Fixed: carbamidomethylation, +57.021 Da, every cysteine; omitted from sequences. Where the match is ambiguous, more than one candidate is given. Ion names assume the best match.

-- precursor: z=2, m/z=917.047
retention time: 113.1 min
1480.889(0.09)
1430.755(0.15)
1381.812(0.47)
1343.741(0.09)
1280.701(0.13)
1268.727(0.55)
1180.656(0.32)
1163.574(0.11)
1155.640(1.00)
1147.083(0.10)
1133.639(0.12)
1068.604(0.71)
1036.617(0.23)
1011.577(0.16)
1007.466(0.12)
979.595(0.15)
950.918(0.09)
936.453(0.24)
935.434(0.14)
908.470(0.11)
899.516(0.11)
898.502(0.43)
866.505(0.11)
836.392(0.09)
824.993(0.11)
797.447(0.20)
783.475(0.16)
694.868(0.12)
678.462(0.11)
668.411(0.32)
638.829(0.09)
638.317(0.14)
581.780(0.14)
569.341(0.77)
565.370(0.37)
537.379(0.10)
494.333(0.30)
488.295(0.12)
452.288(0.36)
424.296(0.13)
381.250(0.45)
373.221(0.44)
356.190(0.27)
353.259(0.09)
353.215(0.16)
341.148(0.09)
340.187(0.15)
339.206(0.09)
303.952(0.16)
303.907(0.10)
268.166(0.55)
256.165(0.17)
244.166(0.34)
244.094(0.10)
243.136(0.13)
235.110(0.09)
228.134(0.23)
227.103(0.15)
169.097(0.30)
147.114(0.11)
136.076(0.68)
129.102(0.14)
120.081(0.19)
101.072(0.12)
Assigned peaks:
ion	m/z
int. AP	169.097
int. PAV	268.166
int. APAV	339.206
b4	353.215
y3-NH3	356.190
y3	373.221
int. PAVL	381.250
a5	424.296
b5	452.288
int. PAVLL	494.333
a6	537.379
b6	565.370
y5	569.341
y6	668.411
b7	678.462
y7	797.447
y16²⁺	824.993
y8	898.502
y9	1011.577
y10	1068.604
y11	1155.640
y12	1268.727
y13	1381.812
y14	1480.889
Candidate: LAPAVLLSGLTEVPVPTR, 99%
Modified residues: none
Calculated monoisotopic mass: 1832.0771 Da
Explained intensity: 58%
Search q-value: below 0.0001
Protein: Sodium bicarbonate cotransporter 3 (Slc4a7, Q8BTY2)
Position in protein: 317-334
Protein's organism: Mus musculus
Measured neutral mass: 1832.079 Da
Apparently also in the isolation window: VGVFSYGSGLAATLYSLK (2+, m/z 916.99): y1 147.114, b3 256.165, y8 866.505, y12 1180.656, y14 1430.755

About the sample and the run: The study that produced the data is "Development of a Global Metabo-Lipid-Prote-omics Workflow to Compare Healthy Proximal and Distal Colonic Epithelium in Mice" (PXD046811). The sample was sourced from Mus musculus. Sample details: genotype: wild type; health: healthy. Enzyme: trypsin. Data were collected with HCD fragmentation on Q Exactive HF-X.